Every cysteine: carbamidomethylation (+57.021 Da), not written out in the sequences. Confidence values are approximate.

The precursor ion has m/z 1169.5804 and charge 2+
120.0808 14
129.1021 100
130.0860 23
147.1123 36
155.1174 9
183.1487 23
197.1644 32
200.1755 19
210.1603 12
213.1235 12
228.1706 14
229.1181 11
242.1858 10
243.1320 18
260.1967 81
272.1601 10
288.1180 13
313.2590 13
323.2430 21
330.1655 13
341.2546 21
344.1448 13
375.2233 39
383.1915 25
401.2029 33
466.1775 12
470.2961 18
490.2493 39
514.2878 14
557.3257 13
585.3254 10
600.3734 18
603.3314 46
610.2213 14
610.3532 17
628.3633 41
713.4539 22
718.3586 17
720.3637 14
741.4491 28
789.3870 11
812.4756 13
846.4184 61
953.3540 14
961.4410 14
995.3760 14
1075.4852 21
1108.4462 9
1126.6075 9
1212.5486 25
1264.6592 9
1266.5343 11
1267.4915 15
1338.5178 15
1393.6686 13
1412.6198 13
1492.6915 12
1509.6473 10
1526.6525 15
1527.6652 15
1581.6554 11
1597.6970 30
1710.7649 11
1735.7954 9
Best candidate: KVLESAIANAEHNDGADIDDLK, 0.99
Mods: none
Theoretical neutral mass: 2337.1448 Da
Mass error: +0.6 ppm
Source protein: Large ribosomal subunit protein uL22 (rplV, B4F1I9)
Precursor neutral mass: 2337.146 Da
Fragment ions: y1-H2O at 129.1021, y1-NH3 at 130.0860, y1 at 147.1123, a2 at 200.1755, b2-H2O at 210.1603, b2 at 228.1706, internal-DI at 229.1181, y2-H2O at 242.1858, internal-LE at 243.1320, y2 at 260.1967, internal-SAI at 272.1601, internal-ESA at 288.1180, a3 at 313.2590, b3-H2O at 323.2430, internal-LES at 330.1655, b3 at 341.2546, internal-DID at 344.1448, y3 at 375.2233, internal-LESA at 401.2029, b4 at 470.2961, y4 at 490.2493, b5 at 557.3257, y5-H2O at 585.3254, a6 at 600.3734, y5 at 603.3314, b6-H2O at 610.3532, b6 at 628.3633, a7 at 713.4539, y6 at 718.3586, b7 at 741.4491, y7 at 789.3870, b8 at 812.4756, y8 at 846.4184, y9 at 961.4410, y10 at 1075.4852, b11 at 1126.6075, y11 at 1212.5486, y13 at 1412.6198, y14-NH3 at 1509.6473, y14 at 1526.6525, y14 isotope at 1527.6652, y15 at 1597.6970, y16 at 1710.7649, b17 at 1735.7954

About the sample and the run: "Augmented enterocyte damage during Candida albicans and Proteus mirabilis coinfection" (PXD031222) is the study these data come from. The study covers Candida albicans and Proteus mirabilis HI4320. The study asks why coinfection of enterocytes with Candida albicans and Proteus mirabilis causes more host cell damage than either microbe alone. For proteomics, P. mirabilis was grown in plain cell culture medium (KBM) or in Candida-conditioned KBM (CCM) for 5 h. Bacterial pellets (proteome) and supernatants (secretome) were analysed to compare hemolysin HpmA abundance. Conditions of this sample: strain: HI4320; medium: KBM cell culture medium; treatment: none (unconditioned medium); time: 5 h. Digested with trypsin. Instrument for these spectra: Q Exactive HF.